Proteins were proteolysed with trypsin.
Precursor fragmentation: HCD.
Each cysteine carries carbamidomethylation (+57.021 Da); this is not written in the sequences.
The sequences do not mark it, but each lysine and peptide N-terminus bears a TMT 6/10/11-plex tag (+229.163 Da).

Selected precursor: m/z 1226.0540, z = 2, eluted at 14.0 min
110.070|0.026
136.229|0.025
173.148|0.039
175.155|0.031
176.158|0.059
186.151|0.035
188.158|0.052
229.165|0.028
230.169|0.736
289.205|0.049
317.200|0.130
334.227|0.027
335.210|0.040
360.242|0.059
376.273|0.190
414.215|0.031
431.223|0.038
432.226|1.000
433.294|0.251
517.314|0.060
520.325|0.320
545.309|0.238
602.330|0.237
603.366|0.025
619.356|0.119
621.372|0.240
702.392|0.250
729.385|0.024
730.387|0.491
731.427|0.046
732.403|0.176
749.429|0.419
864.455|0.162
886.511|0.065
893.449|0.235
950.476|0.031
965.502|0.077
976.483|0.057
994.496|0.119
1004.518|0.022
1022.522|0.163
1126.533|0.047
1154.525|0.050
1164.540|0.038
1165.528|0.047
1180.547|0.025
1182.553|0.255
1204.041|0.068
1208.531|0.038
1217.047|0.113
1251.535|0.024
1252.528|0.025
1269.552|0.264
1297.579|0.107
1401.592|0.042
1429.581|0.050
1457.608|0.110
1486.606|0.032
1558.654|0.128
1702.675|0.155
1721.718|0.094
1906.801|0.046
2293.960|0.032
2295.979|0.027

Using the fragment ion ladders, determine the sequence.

For the precursor at m/z 1226.0540 in charge state 2+, the neutral mass is 2450.093 Da.

y ions read from the C-terminal end; the starting point is water plus a proton (19.018):
y1 376.273: +357.255 = K(+229.16)
y2 433.294: +57.021 = G
y3 520.325: +87.031 = S
y4 621.372: +101.047 = T
y5 749.429: +128.057 = Q
y6 864.455: +115.026 = D
y7 965.502: +101.047 = T
y8 1022.522: +57.020 = G
y9 1182.553: +160.031 = C(+57.02)
y10 1297.579: +115.026 = D
y11 1457.608: +160.029 = C(+57.02)
y12 1558.654: +101.046 = T
y13 1721.718: +163.064 = Y
y15 1906.801: +185.083 = a gap, perhaps A + N, or G + Q
Going from the last y ion to the whole peptide (MH+): 544.30 = a gap, perhaps E + W, after taking off the terminal +229.16

b series read N-terminus first; origin at a proton (1.007):
b1 317.200: +316.193 = S with the terminal +229.16
b2 432.226: +115.026 = D
b3 545.309: +113.083 = L/I
b4 602.330: +57.021 = G
b5 730.387: +128.057 = Q
b6 893.449: +163.062 = Y
b7 994.496: +101.047 = T
b8 1154.525: +160.029 = C(+57.02)
b9 1269.552: +115.027 = D
b10 1429.581: +160.029 = C(+57.02)
b11 1486.606: +57.025 = G
b13 1702.675: +216.069 = a gap, perhaps D + T, or E + S

The peptide that matches is SDIGQYTCDCGTDQTSGK, with a calculated mass of 2450.110 Da. The steps do not tell L from I, so the letters chosen there are not shown by the ladders.

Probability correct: 0.99
What each peak is:
| m/z | ion |
|---|---|
| 432.226 | b_2 |
| 230.169 | whole tag |
| 730.387 | b_5 |
| 749.429 | y_5 |
| 520.325 | y_3 |
| 1269.552 | b_9 |
| 1182.553 | y_9 |
| 433.294 | y_2 |
| 702.392 | a_5 |
| 621.372 | y_4 |
| 545.309 | b_3 |
| 602.330 | b_4 |
| 893.449 | b_6 |
| 376.273 | y_1 |
| 732.403 | y_5-NH3 |
| 1022.522 | y_8 |
| 864.455 | y_6 |
| 1702.675 | b_13 |
| 317.200 | b_1 |
| 1558.654 | y_12 |
| 994.496 | b_7 |
| 1217.047 | parent-H2O 2+ |
| 1457.608 | y_11 |
| 1297.579 | y_10 |
| 1721.718 | y_13 |
| 965.502 | y_7 |
| 517.314 | a_3 |
| 976.483 | b_7-H2O |
| 1429.581 | b_10 |
| 1154.525 | b_8 |
| 289.205 | a_1 |
| 1126.533 | a_8 |
| 1165.528 | y_9-NH3 |
| 1906.801 | y_15 |
| 1401.592 | a_10 |
| 1164.540 | y_9-H2O |
| 1486.606 | b_11 |
| 414.215 | b_2-H2O |
| 1252.528 | b_9-NH3 |
| 603.366 | y_4-H2O |
| 1251.535 | b_9-H2O |
| 1004.518 | y_8-H2O |